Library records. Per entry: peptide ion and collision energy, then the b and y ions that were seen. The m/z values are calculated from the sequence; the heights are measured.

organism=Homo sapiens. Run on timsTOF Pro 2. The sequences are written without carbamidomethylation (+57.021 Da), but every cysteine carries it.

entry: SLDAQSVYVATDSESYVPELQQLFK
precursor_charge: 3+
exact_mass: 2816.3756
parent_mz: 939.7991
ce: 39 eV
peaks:
201.123=100 = b2
316.150=61 = b3
387.187=62 = b4
501.785=83 = y8 2+
515.246=59 = b5
551.319=71 = y9 2+
602.278=63 = b6
632.850=83 = y10 2+
663.382=73 = y5
701.346=41 = b7
776.466=36 = y6
864.410=35 = b8
927.960=65 = y16 2+
963.478=10 = b9
1002.562=94 = y8
1034.515=52 = b10
1101.630=35 = y9
1135.563=32 = b11
1264.694=9 = y10
1309.137=73 = y23 2+
1480.768=63 = y12
1553.697=42 = b15

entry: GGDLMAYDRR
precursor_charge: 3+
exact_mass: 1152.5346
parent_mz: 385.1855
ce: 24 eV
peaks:
230.077=69 = b3
340.677=34 = y5 2+
406.198=100 = y6 2+
446.247=27 = y3
462.740=65 = y7 2+
490.219=33 = b9 2+
520.253=70 = y8 2+
609.310=31 = y4
680.347=27 = y5
811.388=31 = y6

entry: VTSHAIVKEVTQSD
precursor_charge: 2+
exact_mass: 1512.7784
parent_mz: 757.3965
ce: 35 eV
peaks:
349.135=53 = y3
425.214=98 = b4
450.183=59 = y4
496.251=83 = b5
609.336=67 = b6
678.294=99 = y6
708.404=100 = b7
806.389=25 = y7
836.499=25 = b8
905.457=61 = y8
965.541=45 = b9
1018.542=12 = y9
1064.610=28 = b10
1089.579=27 = y10
1165.658=25 = b11
1226.638=51 = y11
1313.670=59 = y12

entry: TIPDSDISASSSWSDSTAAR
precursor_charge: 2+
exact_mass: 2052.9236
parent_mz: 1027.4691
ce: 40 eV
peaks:
427.219=100 = b4
629.278=36 = b6
707.332=62 = y7
742.362=79 = b7
829.394=56 = b8
900.431=64 = b9
980.443=17 = y9
987.463=17 = b10
1067.475=38 = y10
1154.507=38 = y11
1161.527=33 = b12
1225.544=32 = y12
1312.576=98 = y13

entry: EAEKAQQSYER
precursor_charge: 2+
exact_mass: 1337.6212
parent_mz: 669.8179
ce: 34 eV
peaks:
458.225=43 = b4
467.225=56 = y3
529.262=71 = b5
554.257=46 = y4
657.320=19 = b6
682.315=86 = y5
810.374=42 = y6
881.411=100 = y7
1009.506=22 = y8
1035.474=10 = b9
1138.549=42 = y9
1164.517=12 = b10
1209.586=52 = y10

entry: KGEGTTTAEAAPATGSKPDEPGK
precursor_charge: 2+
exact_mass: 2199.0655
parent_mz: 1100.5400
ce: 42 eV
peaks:
301.187=71 = y3
430.230=97 = y4
642.309=35 = y6
675.331=100 = b7
1017.485=74 = b11
1086.543=38 = y11
1183.595=15 = y12
1558.771=93 = b17

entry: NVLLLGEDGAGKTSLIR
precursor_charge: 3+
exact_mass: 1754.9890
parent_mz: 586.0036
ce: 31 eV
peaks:
327.203=32 = b3
440.287=23 = b4
451.775=31 = y9 2+
488.319=14 = y4
509.288=30 = y10 2+
573.809=13 = y11 2+
589.367=28 = y5
602.320=59 = y12 2+
658.862=100 = y13 2+
715.404=81 = y14 2+
717.462=7 = y6
739.435=20 = b7
771.946=42 = y15 2+
774.483=21 = y7
791.446=25 = b16 2+
821.480=18 = y16 2+
845.520=22 = y8
854.462=13 = b8
902.542=13 = y9
911.483=18 = b9
1017.569=18 = y10
1039.542=7 = b11
1146.611=15 = y11
1203.633=7 = y12
1316.717=13 = y13

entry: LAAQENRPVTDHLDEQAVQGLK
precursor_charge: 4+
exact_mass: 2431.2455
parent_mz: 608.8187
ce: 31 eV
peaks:
256.166=28 = b3
317.218=71 = y3
392.209=46 = b7 2+
445.277=24 = y4
494.259=44 = y9 2+
544.345=50 = y5
550.801=56 = y10 2+
615.382=71 = y6
619.330=50 = y11 2+
666.836=100 = b12 2+
676.844=37 = y12 2+
727.368=59 = y13 2+
743.441=22 = y7
776.902=28 = y14 2+
783.411=47 = b7
825.428=55 = y15 2+
845.413=19 = b15 2+
872.484=9 = y8
880.464=20 = b8
944.961=19 = b17 2+
960.500=33 = y17 2+
987.511=90 = y9
994.495=9 = b18 2+
1025.022=57 = y18 2+
1080.580=38 = b10
1087.035=44 = b20 2+
1089.051=63 = y19 2+
1100.595=40 = y10
1195.607=9 = b11
1237.654=17 = y11
1352.680=39 = y12

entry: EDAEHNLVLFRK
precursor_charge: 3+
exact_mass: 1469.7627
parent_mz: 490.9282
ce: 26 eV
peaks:
331.721=14 = y5 2+
405.175=17 = b7 2+
445.285=16 = y7 2+
450.282=23 = y3
513.814=22 = y8 2+
563.366=100 = y4
578.335=18 = y9 2+
582.215=6 = b5
613.854=15 = y10 2+
662.435=18 = y5
662.836=11 = b11 2+
671.367=17 = y11 2+
696.258=17 = b6
775.519=14 = y6
809.342=5 = b7
889.562=5 = y7
908.411=11 = b8
1026.621=14 = y8

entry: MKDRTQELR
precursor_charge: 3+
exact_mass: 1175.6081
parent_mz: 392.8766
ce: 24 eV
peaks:
288.203=28 = y2
316.663=16 = b5 2+
401.730=24 = y6 2+
417.246=19 = y3
459.244=100 = y7 2+
523.291=98 = y8 2+
531.271=14 = b4
545.304=26 = y4
646.352=23 = y5
760.377=18 = b6
889.420=11 = b7

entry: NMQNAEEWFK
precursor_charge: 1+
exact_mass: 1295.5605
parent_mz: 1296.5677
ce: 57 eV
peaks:
246.091=76 = b2
374.149=16 = b3
480.261=78 = y3
488.192=98 = b4
559.229=100 = b5
609.303=84 = y4
688.272=52 = b6
738.346=68 = y5
809.383=38 = y6
817.315=92 = b7
923.426=89 = y7
1003.394=56 = b8
1051.484=84 = y8
1150.462=41 = b9
1182.525=63 = y9

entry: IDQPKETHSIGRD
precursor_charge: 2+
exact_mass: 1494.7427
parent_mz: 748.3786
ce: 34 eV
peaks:
347.167=88 = y3
357.177=100 = b3
547.283=58 = y5
684.342=86 = y6
711.367=35 = b6
785.390=82 = y7
812.415=15 = b7
914.433=15 = y8
949.474=75 = b8
1042.528=42 = y9
1139.580=62 = y10
1149.590=15 = b10
1267.639=43 = y11

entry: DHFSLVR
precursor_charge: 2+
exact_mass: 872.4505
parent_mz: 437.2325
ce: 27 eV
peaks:
253.093=91 = b2
274.187=43 = y2
387.271=27 = y3
400.162=24 = b3
474.303=59 = y4
487.194=37 = b4
600.278=12 = b5
621.372=100 = y5
699.346=10 = b6
758.431=36 = y6

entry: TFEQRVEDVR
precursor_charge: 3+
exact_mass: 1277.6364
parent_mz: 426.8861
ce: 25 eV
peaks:
249.123=12 = b2
274.187=28 = y2
331.666=11 = b5 2+
387.217=15 = y6 2+
389.214=7 = y3
451.246=25 = y7 2+
515.767=100 = y8 2+
518.257=13 = y4
589.302=62 = y9 2+
617.325=10 = y5
662.326=3 = b5
761.394=8 = b6
773.426=2 = y6